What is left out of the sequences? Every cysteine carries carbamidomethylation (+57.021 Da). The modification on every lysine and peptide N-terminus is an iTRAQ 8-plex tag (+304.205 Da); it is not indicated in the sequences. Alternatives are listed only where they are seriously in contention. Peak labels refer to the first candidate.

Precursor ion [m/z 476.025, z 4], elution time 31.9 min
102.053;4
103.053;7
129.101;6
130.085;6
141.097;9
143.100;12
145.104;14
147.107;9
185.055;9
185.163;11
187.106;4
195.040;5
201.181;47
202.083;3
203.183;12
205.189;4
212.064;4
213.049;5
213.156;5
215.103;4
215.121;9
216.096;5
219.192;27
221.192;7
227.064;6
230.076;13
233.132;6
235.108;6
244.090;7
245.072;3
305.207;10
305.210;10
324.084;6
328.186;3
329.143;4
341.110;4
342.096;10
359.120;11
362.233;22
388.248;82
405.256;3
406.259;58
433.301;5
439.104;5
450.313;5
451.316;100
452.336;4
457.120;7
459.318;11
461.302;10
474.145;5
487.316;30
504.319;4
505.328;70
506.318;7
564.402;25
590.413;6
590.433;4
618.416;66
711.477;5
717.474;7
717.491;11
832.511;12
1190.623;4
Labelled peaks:
- 102.053: immonium E
- 187.106: internal VD-28
- 202.083: internal DN-28
- 215.103: internal VD
- 216.096: internal NE-28
- 230.076: internal DN
- 244.090: internal NE
- 305.210: whole tag
- 328.186: internal LVD
- 329.143: internal VDN
- 341.110: internal DNE-18
- 359.120: internal DNE
- 406.259: b1
- 451.316: y1
- 474.145: internal DNED
- 487.316: b2-18
- 505.328: b2
- 564.402: y2
- 590.413: a3
- 618.416: b3
- 711.477: y3
- 717.474: b4
- 832.511: b5
- 1190.623: b8
Likeliest peptide: TVLVDNEDFLK (0.99)
Molecular formula: C72[13C]14H141N19[15N]2O26; Monoisotopic mass: 1900.0767 Da; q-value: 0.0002; Neutral mass: 1900.071 Da; Stretches of unproven order: N6-D8

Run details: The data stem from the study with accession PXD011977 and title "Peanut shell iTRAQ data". Source species: Arachis hypogaea. The sample: run type: fraction series; material: shell; extract: high-pH reversed-phase peptide fraction; itraq channels: mixed treatment conditions. Proteins were cut into peptides with trypsin. Recorded on TripleTOF 5600.